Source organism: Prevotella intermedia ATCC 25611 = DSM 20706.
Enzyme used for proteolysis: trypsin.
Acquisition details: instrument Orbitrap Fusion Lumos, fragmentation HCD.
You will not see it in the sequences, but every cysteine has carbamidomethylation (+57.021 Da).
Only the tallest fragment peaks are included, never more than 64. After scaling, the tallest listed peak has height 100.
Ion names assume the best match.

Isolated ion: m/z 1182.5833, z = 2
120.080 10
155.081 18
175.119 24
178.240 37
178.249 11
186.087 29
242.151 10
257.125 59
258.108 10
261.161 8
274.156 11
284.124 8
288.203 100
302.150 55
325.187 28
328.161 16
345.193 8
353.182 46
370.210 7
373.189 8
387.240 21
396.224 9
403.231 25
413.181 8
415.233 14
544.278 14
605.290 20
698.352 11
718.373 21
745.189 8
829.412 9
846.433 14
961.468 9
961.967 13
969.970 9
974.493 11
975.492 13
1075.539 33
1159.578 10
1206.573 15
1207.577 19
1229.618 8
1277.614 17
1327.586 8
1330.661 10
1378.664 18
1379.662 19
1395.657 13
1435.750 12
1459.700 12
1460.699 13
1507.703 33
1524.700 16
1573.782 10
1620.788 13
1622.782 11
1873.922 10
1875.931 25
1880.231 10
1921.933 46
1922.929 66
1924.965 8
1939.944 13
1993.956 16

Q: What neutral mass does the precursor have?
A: Computed: 2363.152 Da. Method: (m/z − 1.00728) × 2.

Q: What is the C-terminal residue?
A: It is arginine (R).

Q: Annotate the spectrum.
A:
120.080: imm F
175.119: y1
186.087: b2
257.125: b3
288.203: y2
353.182: b4-NH3
370.210: b4
403.231: y3
605.290: y5
718.373: y6
829.412: y7-NH3
846.433: y7
974.493: y8
975.492: y8 13C
1075.539: y9
1206.573: y10
1207.577: y10 13C
1277.614: y11
1378.664: y12
1379.662: y12 13C

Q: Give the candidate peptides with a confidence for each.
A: ANAIAP[+15.9949]GFIDTAMTQQLSDDIR - 85% or ANAIAPGFIDTAM[+15.9949]TQQLSDDIR - 10%

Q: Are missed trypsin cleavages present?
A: Count: 0.

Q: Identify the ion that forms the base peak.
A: Identity of m/z 288.203: y2 - the last 2 residues (IR), charge 1+.

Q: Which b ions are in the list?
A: b2, b3 and b4.